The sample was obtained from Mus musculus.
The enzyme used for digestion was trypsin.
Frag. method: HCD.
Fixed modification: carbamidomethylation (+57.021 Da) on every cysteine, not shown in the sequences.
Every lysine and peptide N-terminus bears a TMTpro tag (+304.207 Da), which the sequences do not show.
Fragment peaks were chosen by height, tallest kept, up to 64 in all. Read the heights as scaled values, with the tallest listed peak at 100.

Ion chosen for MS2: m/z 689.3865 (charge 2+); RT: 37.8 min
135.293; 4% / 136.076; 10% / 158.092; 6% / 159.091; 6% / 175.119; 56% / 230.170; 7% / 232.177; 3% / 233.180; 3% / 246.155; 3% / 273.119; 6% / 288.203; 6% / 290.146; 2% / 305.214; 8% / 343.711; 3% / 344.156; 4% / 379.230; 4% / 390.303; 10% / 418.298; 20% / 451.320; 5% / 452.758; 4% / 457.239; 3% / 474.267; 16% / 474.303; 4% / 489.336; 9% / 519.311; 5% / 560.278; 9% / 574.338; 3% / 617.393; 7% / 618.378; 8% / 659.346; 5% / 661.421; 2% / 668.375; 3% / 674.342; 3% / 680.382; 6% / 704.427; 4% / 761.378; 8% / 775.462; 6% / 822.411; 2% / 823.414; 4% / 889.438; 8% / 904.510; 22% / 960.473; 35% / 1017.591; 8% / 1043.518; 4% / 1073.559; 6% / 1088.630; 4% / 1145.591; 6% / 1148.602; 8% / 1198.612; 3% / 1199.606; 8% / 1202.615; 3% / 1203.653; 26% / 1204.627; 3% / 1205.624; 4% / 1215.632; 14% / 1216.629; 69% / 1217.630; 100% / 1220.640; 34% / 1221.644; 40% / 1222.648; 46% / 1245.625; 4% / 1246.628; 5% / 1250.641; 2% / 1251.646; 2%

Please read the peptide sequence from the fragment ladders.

Neutral precursor mass: 1376.758 Da, from m/z 689.3865 at charge 2+.

The y ladder begins at 19.018 (water plus a proton) and is read from the C-terminus:
y1 175.119: +156.101 = R
y2 290.146: +115.027 = D
y4 474.267: +184.121 = a gap (could be A + L/I, in either order)
y6 674.342: +200.075 = a gap (could be A + E, in either order)
y7 761.378: +87.036 = S
y8 889.438: +128.060 = Q
y9 960.473: +71.035 = A
Delta mass, final y ion to intact peptide (MH+): 417.29 = L/I with the terminal +304.21

The b series goes from the N-terminus, and its starting value is a proton (1.007):
b1 418.298: +417.291 = L/I with the terminal +304.21
b2 489.336: +71.038 = A
b3 617.393: +128.057 = Q
b4 704.427: +87.034 = S
b5 775.462: +71.035 = A
b6 904.510: +129.048 = E
b7 1017.591: +113.081 = L/I
b8 1088.630: +71.039 = A
b9 1203.653: +115.023 = D
MH+ less water exceeds the last b ion by 156.10, corresponding to R

The match is the peptide IAQSAELADR. Its calculated mass is 1376.758 Da. The steps do not tell L from I, so the letters chosen there are not shown by the ladders.

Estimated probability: 99%
Assigned peaks:
* 158.092 = y1-NH3
* 175.119 = y1
* 273.119 = y2-NH3
* 290.146 = y2
* 305.214 = intact tag
* 344.156 = y3-NH3
* 390.303 = a1
* 418.298 = b1
* 457.239 = y4-NH3
* 474.267 = y4
* 489.336 = b2
* 617.393 = b3
* 674.342 = y6
* 680.382 = precursor-H2O^2
* 704.427 = b4
* 761.378 = y7
* 775.462 = b5
* 889.438 = y8
* 904.510 = b6
* 960.473 = y9
* 1017.591 = b7
* 1088.630 = b8
* 1203.653 = b9